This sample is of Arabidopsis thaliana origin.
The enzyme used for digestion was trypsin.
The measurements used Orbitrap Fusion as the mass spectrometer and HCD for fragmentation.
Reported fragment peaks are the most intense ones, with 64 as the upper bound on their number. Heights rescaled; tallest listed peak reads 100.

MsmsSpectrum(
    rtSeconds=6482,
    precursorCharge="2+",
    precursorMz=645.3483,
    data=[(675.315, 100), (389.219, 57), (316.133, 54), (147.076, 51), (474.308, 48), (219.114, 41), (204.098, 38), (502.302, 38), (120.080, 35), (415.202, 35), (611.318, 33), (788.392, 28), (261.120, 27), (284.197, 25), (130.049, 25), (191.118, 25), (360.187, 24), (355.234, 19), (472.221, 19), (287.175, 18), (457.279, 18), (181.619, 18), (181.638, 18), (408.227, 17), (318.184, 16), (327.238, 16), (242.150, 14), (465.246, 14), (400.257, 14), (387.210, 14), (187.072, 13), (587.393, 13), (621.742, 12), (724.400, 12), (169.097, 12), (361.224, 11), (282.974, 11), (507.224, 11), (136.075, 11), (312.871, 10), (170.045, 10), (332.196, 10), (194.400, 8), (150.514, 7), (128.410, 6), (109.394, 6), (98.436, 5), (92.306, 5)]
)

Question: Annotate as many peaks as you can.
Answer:
- 147.076: y1
- 204.098: y2
- 261.120: y3
- 360.187: y4
- 507.224: y5
- 675.315: y7
- 788.392: y8
- 219.114: b2
- 332.196: b3
- 389.219: b4
- 502.302: b5
- 130.049: y1-NH3
- 187.072: y2-NH3
- 611.318: y7-CH4SO
- 724.400: y8-CH4SO
- 191.118: a2
- 361.224: a4
- 474.308: a5
- 169.097: PA internal
- 242.150: AIG internal
- 284.197: IGL internal
- 316.133: PAM[Oxidation] internal
- 355.234: AIGL internal
- 415.202: PAM[Oxidation]V internal
- 472.221: PAM[Oxidation]VG internal
- 120.080: immonium F

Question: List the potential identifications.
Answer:
1. FAIGLLPAM[Oxidation]VGGQ, 0.99